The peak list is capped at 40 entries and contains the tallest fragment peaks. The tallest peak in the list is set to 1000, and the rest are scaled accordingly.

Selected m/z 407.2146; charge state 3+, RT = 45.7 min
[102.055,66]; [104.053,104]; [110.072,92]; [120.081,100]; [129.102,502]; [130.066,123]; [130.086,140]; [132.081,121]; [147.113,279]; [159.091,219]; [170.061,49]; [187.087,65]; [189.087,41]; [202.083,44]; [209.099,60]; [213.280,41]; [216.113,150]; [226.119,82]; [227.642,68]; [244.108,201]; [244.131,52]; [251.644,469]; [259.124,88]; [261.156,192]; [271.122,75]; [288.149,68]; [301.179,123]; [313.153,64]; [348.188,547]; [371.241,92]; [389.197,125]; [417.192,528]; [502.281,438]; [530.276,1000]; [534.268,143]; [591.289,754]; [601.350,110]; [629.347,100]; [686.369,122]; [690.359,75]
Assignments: y1 +K 147.113, y2 +N 261.156, y3 +S 348.188, y4 +W 534.268, y5 +G 591.289, y6 +V 690.359, b2 +MR 288.149, b3 +E 417.192, b3^2 209.099, b4 +I 530.276, b5 +V 629.347, b6 +G 686.369, y1-18 129.102, y1-17 130.086, y2-17 244.131, y4-17^2 259.124, b2-17 271.122, a3 389.197, a4 502.281, a5 601.350, internal SN 202.083, internal GW-28 216.113, internal GW 244.108, imm. E 102.055, imm. M 104.053, imm. W 159.091
Sequence: MREIVGWSNK
Match probability: 0.99
PTMs: none | Theoretical neutral mass: 1218.6179 Da | Intensity explained: 80% | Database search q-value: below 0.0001 | Species: Mus musculus | Order not fixed by the main ion series: M1-R2

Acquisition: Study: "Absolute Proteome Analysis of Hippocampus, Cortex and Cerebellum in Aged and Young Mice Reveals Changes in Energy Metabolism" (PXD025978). Sample source (organism): Mus musculus. Recorded for this sample: strain: C57BL/10J; extract: SDS lysate, MED FASP LysC and trypsin digest. Protease used: trypsin. Fragmentation: HCD; instrument: Q Exactive HF.